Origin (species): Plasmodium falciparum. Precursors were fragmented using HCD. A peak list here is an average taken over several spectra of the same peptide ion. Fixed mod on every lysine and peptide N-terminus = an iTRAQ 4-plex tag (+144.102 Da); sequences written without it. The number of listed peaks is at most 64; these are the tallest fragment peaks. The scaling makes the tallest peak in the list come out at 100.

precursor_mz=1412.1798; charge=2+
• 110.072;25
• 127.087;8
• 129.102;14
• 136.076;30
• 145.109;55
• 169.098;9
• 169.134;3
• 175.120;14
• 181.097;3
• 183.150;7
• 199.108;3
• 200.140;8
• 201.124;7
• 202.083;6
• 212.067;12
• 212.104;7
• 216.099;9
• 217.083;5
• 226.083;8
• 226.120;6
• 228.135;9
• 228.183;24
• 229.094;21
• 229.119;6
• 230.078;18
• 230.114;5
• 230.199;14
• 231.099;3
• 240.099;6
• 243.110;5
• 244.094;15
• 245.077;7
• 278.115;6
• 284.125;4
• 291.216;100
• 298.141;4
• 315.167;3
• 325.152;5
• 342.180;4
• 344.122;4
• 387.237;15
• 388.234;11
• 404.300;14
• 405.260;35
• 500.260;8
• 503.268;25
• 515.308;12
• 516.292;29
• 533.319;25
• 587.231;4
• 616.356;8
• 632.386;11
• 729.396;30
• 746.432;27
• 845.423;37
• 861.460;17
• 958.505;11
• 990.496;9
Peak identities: 291.216 (y1) | 405.260 (y2) | 533.319 (y3) | 632.386 (y4) | 746.432 (y5) | 861.460 (y6) | 990.496 (y7) | 387.237 (b2) | 729.396 (b5) | 388.234 (y2-17) | 515.308 (y3-18) | 516.292 (y3-17) | 230.199 (a1) | 200.140 (int. IN-28) | 201.124 (int. DI-28) | 202.083 (int. ND-28) | 216.099 (int. NE-28) | 217.083 (int. ED-28) | 226.083 (int. NE-18) | 228.135 (int. IN) | 229.094 (int. NN) | 229.119 (int. DI) | 230.078 (int. ND) | 243.110 (int. QN) | 244.094 (int. NE) | 245.077 (int. ED) | 278.115 (int. YN) | 342.180 (int. NNL) | 136.076 (imm. Y) | 145.109 (tag ion)
Shortlist:
1. IEDINDIYNEENNLEDNVQNK - 90%
Elemental formula: C113[13C]6H187N31[15N]2O46 | Share of listed intensity explained: 67% | Bond coverage: 9 of 20